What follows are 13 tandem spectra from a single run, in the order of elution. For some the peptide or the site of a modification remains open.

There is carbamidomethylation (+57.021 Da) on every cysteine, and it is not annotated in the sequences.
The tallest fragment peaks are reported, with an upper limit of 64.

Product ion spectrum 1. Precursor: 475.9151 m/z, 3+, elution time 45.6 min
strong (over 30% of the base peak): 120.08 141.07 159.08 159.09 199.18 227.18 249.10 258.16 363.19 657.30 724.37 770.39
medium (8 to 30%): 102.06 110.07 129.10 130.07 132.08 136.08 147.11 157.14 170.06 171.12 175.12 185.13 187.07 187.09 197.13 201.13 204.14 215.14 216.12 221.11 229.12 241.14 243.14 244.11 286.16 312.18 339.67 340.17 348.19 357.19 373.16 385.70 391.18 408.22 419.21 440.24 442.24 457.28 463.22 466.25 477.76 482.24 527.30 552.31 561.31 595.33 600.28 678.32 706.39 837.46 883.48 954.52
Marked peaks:
147.11: y1 +K
204.14: y2 +G
348.19: y4 +GS
463.22: y5 +N[+0.9840]
600.28: y6 +H
657.30: y7 +G
770.39: y8 +I
385.70: y8^2
883.48: y9 +I
442.24: y9^2
954.52: y10 +A
477.76: y10^2
527.30: y11^2 +V
187.07: b2 +GE
373.16: b3 +W
129.10: y1-H2O
159.08: a2
357.19: internal WVA
102.06: imm E
110.07: imm H
159.09: imm W
Best match: GEWVAIIGHN[+0.9840]GSGK
Chance of being right: 99%
Alternative assignments: none found
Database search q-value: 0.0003 | Residues whose order the peaks leave open: G1-E2, G11-S12

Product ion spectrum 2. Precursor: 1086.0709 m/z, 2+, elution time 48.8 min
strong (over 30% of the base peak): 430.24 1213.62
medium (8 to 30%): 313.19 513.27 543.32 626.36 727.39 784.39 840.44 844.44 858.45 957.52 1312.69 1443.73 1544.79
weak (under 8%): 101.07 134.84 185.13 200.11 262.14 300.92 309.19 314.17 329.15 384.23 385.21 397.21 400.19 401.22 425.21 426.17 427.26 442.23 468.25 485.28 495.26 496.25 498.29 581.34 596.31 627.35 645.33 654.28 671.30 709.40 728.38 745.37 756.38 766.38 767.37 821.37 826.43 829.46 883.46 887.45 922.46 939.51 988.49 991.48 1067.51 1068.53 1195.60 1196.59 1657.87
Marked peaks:
262.14: y2 +DK
430.24: y4 +PA
543.32: y5 +L
887.45: y8 +TNE
1213.62: y11 +PQT
1312.69: y12 +V
1443.73: y13 +M
1544.79: y14 +T
1657.87: y15 +I
185.13: b2 +LA
313.19: b3 +Q
384.23: b4 +A
513.27: b5 +E
626.36: b6 +I
858.45: b8 +TM
957.52: b9 +V
1196.59: y11-NH3
495.26: b5-H2O
496.25: b5-NH3
709.40: b7-H2O
840.44: b8-H2O
939.51: b9-H2O
485.28: a5
200.11: internal AQ
314.17: internal AEI
329.15: internal QAE
397.21: internal LPAD
400.19: internal AQAE
442.23: internal QAEI
671.30: internal PQTTNE
101.07: imm Q
Best match: LAQAEITMVPQTTNELPADK via the M+1 peak
Chance of being right: 99%
Alternative assignments: none found
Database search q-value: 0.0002 | Residues whose order the peaks leave open: L1-A2, P10-T12, T13-E15, P17-A18, D19-K20

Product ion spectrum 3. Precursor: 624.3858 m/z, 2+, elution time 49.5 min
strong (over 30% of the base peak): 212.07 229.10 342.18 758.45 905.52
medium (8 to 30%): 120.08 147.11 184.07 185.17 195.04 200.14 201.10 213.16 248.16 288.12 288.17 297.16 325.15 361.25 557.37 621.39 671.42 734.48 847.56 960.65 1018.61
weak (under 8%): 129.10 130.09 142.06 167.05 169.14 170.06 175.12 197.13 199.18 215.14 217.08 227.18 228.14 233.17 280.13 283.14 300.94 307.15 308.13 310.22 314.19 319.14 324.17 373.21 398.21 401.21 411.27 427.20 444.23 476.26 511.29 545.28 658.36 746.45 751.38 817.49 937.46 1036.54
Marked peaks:
175.12: y1 +R
621.39: y5
734.48: y6 +L
847.56: y7 +L
960.65: y8 +I
217.08: b2 +TN[+0.9840]
288.12: b3 +A
401.21: b4 +I
373.21: a4
Best match: TN[+0.9840]AILLPHVIR
Chance of being right: 70%
Alternative assignments: none found

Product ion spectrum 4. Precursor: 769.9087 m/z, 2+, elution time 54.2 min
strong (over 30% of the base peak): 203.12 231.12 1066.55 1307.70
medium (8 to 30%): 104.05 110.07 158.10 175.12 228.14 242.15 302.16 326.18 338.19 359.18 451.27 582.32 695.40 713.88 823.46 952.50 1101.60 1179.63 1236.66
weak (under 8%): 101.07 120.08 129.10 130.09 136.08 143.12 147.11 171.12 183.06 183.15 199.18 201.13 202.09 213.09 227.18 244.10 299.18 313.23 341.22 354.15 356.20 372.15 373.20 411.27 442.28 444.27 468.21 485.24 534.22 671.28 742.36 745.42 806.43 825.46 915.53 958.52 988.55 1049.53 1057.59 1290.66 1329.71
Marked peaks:
175.12: y1 +R
338.19: y2 +Y
451.27: y3 +L
582.32: y4 +M
695.40: y5 +L
823.46: y6 +Q
952.50: y7 +E
1066.55: y8 +N
1179.63: y9 +L
1236.66: y10 +G
1307.70: y11 +A
231.12: b2 +MV
302.16: b3 +A
359.18: b4 +G
806.43: y6-NH3
1049.53: y8-NH3
1290.66: y11-NH3
203.12: a2
143.12: internal VA-CO
171.12: internal VA
228.14: internal LN
242.15: internal QL
244.10: internal NE
341.22: internal VAGL
356.20: internal AGLN
372.15: internal NEQ
373.20: internal QLM
485.24: internal LNEQ
101.07: imm Q
104.05: imm M
136.08: imm Y
Best match: MVAGLNEQLMLYR via the M+1 peak
Chance of being right: 99%
Alternative assignments: none found
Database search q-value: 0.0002 | Residues whose order the peaks leave open: M1-V2

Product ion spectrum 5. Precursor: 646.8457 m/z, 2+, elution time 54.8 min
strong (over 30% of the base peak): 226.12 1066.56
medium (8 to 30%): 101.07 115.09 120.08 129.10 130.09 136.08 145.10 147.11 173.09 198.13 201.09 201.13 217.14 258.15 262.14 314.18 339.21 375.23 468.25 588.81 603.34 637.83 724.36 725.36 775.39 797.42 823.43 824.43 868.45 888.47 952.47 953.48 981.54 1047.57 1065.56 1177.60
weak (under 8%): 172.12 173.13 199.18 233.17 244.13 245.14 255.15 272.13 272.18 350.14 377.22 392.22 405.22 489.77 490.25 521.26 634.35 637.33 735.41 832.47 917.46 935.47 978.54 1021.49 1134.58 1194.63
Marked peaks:
603.34: y5
775.39: y7 +GN[+0.9840]
888.47: y8 +I
258.15: b3 +SGL
405.22: b4 +F
377.22: a4
120.08: imm F
Best match: SGLFIGN[+0.9840]SMPIR
Chance of being right: 70%
Alternative assignments: none found

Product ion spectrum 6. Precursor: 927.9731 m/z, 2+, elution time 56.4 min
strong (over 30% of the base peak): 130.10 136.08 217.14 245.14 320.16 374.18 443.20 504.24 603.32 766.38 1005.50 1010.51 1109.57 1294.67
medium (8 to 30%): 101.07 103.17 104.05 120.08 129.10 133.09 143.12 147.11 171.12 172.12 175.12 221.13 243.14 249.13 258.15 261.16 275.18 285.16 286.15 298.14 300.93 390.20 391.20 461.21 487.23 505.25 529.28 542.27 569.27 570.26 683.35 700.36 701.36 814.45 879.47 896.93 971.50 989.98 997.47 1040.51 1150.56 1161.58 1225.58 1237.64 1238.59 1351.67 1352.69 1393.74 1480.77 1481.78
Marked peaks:
147.11: y1 +K
275.18: y2 +Q
390.20: y3 +D
603.32: y5 +VN
766.38: y6 +Y
879.47: y7 +L
1010.51: y8 +M
1237.64: y10 +QV
1294.67: y11 +G
1393.74: y12 +V
1480.77: y13 +S
245.14: b2 +MI
374.18: b3 +E
461.21: b4 +S
129.10: y1-H2O
258.15: y2-NH3
443.20: b4-H2O
542.27: b5-H2O
217.14: a2
243.14: internal IE
285.16: internal VGQ
101.07: imm Q
104.05: imm M
136.08: imm Y
1481.78: y13 iso1
Best match: MIESVGQVMLYVNDQK via the M+1 peak
Chance of being right: 99%
Alternative assignments: none found
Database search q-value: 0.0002 | Residues whose order the peaks leave open: M1-I2, Q7-V8, V12-N13

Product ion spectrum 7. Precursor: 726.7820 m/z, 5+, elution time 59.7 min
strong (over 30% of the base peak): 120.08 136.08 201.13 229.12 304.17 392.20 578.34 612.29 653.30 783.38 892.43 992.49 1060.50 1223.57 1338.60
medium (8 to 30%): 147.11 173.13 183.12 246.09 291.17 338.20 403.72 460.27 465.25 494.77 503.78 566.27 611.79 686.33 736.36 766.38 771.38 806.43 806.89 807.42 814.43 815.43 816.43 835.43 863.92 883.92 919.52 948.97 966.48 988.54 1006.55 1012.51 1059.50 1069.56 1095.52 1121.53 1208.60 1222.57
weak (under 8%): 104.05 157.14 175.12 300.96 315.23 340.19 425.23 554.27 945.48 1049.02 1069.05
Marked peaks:
175.12: y1 +R
686.33: y6
783.38: y7 +P
392.20: y7^2
340.19: b3 +LPE
612.29: y5-NH3
120.08: imm F
Best match: LPEILANLKEDDLLLITADHGNDPSFPGTDHTR via the M+2 peak
Chance of being right: 45%
Alternative assignments: LPEILAN[+0.9840]LKEDDLLLITADHGNDPSFPGTDHTR via the M+1 peak (5%); LPEILANLKEDDLLLITADHGN[+0.9840]DPSFPGTDHTR via the M+1 peak (5%)
A deamidated peptide is hard to tell from a heavier isotope of the unmodified one.

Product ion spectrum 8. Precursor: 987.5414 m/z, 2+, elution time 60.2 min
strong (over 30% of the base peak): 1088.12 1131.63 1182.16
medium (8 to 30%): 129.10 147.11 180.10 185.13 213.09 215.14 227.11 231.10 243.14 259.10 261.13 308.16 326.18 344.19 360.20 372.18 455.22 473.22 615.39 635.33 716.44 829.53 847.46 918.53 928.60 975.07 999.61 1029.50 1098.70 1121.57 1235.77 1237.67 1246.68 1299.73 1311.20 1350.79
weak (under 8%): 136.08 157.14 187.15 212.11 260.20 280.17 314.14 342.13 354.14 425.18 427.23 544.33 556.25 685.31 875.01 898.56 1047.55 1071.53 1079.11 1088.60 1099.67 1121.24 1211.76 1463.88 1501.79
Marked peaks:
147.11: y1 +K
260.20: y2 +I
847.46: y8
1299.73: y12
1501.79: y14 +SD
261.13: b2 +LM[+15.9949]
360.20: b3 +V
129.10: y1-H2O
Best match: LM[+15.9949]VLSDPELIGSIESNIK
Chance of being right: 85%
Alternative assignments: none found
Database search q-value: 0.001 | Residues whose order the peaks leave open: L1-M2, S5-D6, P7-I10, G11-N16

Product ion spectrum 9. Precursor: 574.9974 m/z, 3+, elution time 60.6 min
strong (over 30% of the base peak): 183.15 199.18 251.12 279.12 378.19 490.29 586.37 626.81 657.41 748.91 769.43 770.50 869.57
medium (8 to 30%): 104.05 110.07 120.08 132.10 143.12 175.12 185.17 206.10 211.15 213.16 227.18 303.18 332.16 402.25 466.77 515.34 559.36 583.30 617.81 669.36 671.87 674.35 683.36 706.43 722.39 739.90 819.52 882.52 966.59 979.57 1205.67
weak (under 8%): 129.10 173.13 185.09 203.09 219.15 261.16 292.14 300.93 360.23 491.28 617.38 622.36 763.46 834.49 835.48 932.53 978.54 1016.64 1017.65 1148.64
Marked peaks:
132.10: y1 +L
978.54: y8
1148.64: y10 +GI
1205.67: y11 +G
671.87: y12^2 +H
748.91: y14^2 +PG
227.18: b2 +IL
739.90: b14^2
199.18: a2
110.07: imm H
120.08: imm F
Best match: ILPGHGGILDRFDSLL
Chance of being right: 90%
Alternative assignments: none found
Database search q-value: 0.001 | Residues whose order the peaks leave open: P3-G4, G7-I8, L9-S14

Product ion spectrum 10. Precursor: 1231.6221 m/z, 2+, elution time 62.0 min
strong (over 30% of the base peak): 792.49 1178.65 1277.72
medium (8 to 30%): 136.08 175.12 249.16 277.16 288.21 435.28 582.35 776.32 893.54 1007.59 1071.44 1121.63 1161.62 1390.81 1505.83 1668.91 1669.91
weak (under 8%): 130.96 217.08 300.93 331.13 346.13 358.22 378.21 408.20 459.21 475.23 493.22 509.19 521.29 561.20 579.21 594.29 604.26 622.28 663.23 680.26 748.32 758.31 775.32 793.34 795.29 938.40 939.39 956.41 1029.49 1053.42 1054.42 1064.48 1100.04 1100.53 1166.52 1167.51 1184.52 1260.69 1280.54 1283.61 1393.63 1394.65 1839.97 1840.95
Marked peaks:
175.12: y1 +R
288.21: y2 +I
435.28: y3 +F
582.35: y4 +F
792.49: y6 +PI
893.54: y7 +T
1121.63: y9 +NN
1178.65: y10 +G
1277.72: y11 +V
1390.81: y12 +I
1505.83: y13 +D
1668.91: y14 +Y
1839.97: y16 +GN
277.16: b2 +LY
378.21: b3 +T
622.28: b5 +DE
793.34: b7 +GN
956.41: b8 +Y
1071.44: b9 +D
1184.52: b10 +I
1283.61: b11 +V
1161.62: y10-NH3
1260.69: y11-NH3
475.23: b4-H2O
776.32: b7-NH3
938.40: b8-H2O
939.39: b8-NH3
1053.42: b9-H2O
1054.42: b9-NH3
1166.52: b10-H2O
1167.51: b10-NH3
249.16: a2
594.29: a5
217.08: internal TD
346.13: internal TDE
358.22: internal PIF
509.19: internal YTDE
136.08: imm Y
1669.91: y14 iso1
Best match: LYTDEGNYDIVGNNTPIFFIR via the M+1 peak
Chance of being right: 99%
Alternative assignments: none found
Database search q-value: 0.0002 | Residues whose order the peaks leave open: L1-Y2, D4-E5, G6-N7, P16-I17

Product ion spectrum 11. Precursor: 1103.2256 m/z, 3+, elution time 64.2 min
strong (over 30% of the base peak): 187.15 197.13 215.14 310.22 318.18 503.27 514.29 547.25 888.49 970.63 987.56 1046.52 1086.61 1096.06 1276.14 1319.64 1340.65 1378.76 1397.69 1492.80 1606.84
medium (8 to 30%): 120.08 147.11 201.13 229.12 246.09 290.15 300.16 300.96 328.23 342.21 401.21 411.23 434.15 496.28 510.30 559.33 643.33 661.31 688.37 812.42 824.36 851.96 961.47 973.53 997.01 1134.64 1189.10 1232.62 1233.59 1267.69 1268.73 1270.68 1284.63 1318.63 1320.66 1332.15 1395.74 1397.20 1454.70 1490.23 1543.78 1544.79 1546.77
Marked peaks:
147.11: y1 +K
318.18: y3 +NG
547.25: y6 +GGD
661.31: y7 +N
824.36: y8 +Y
961.47: y19^2
1046.52: y21^2 +GL
1096.06: y22^2 +V
1189.10: y23^2 +W
1232.62: y24^2 +S
1276.14: y25^2 +S
1340.65: y26^2 +E
1397.20: y27^2 +I
1454.70: y28^2 +D
1490.23: y29^2 +A
1546.77: y30^2 +L
215.14: b2 +IT
328.23: b3 +L
514.29: b5 +AD
1332.15: y26-NH3^2
197.13: b2-H2O
310.22: b3-H2O
496.28: b5-H2O
187.15: a2
201.13: internal IS
229.12: internal DI
300.16: internal LAD
401.21: internal TLAD
1397.69: y27^2 iso1
Best match: ITLADIESSWVGLRPLISTNGGSDYNGGDNGK via the M+1 peak
Chance of being right: 90%
Alternative assignments: none found
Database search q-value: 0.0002 | Residues whose order the peaks leave open: I1-T2, G12-L13, R14-D24, G27-D29, N30-G31

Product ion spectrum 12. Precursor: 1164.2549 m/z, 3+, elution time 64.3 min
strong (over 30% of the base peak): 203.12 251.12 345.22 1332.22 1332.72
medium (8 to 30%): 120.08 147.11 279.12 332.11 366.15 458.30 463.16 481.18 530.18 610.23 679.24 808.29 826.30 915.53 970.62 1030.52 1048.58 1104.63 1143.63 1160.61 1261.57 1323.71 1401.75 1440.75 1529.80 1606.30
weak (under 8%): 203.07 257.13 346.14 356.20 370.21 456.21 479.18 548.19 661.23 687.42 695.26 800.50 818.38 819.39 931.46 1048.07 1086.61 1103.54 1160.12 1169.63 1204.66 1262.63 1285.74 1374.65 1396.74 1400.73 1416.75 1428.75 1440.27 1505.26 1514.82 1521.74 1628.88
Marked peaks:
147.11: y1 +K
345.22: y3 +PT
458.30: y4 +I
687.42: y6 +TQ
800.50: y7 +L
915.53: y8 +D
1401.75: y12
1514.82: y13 +I
1048.07: y19^2
1104.63: y20^2 +I
1204.66: y22^2 +AE
1332.22: y25^2 +PSA
1396.74: y26^2 +E
1440.27: y27^2 +S
279.12: b2 +FM
366.15: b3 +S
481.18: b4 +D
610.23: b5 +E
826.30: b7 +SE
1160.12: y21-H2O^2
1160.61: y21-NH3^2
1323.71: y25-NH3^2
679.24: b6-H2O
808.29: b7-H2O
251.12: a2
203.07: internal SD
332.11: internal SDE
356.20: internal QNI
456.21: internal PSAAE
463.16: internal MSDE
120.08: imm F
1332.72: y25^2 iso1
Best match: FMSDESEPSAAEIGTATHLIMQNIDLTQIPTK via the M+2 peak
Chance of being right: 98%
Alternative assignments: none found
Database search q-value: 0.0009 | Residues whose order the peaks leave open: F1-M2, P8-A10, A11-E12, G14-L19, M21-I24, T27-Q28, P30-T31

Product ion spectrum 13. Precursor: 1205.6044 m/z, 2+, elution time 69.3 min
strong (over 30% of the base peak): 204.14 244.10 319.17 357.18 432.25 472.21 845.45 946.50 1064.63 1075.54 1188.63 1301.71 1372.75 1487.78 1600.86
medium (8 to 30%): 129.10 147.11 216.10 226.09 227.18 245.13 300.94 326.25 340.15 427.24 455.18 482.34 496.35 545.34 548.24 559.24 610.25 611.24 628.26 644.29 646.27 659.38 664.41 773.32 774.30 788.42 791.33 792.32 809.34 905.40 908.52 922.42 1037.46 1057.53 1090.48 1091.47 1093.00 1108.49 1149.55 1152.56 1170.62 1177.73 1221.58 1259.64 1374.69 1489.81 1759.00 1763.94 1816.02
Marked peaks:
147.11: y1 +K
204.14: y2 +G
319.17: y3 +D
432.25: y4 +I
545.34: y5 +L
659.38: y6 +N
788.42: y7 +E
845.45: y8 +G
946.50: y9 +T
1075.54: y10 +E
1188.63: y11 +L
1301.71: y12 +L
1372.75: y13 +A
1487.78: y14 +D
1600.86: y15 +L
1763.94: y16 +Y
244.10: b2 +NE
357.18: b3 +L
472.21: b4 +D
559.24: b5 +S
646.27: b6 +S
809.34: b7 +Y
922.42: b8 +L
1037.46: b9 +D
1108.49: b10 +A
1221.58: b11 +L
129.10: y1-H2O
1057.53: y10-H2O
1170.62: y11-H2O
226.09: b2-H2O
340.15: b3-NH3
455.18: b4-NH3
791.33: b7-H2O
792.32: b7-NH3
905.40: b8-NH3
1090.48: b10-H2O
1091.47: b10-NH3
216.10: a2
227.18: internal LL
Best match: NELDSSYLDALLETGENLIDGK via the M+1 peak
Chance of being right: 99%
Alternative assignments: none found
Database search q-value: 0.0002 | Residues whose order the peaks leave open: N1-E2

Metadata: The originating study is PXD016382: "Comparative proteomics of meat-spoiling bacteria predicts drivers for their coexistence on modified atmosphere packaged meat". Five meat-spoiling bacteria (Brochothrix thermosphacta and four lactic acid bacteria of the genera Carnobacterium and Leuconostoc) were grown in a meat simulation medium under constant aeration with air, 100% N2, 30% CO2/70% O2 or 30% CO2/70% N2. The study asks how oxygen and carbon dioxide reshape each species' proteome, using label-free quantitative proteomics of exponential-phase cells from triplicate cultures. Peptides were produced with trypsin as the protease. The spectra come from Q Exactive HF-X, and fragmentation was by HCD.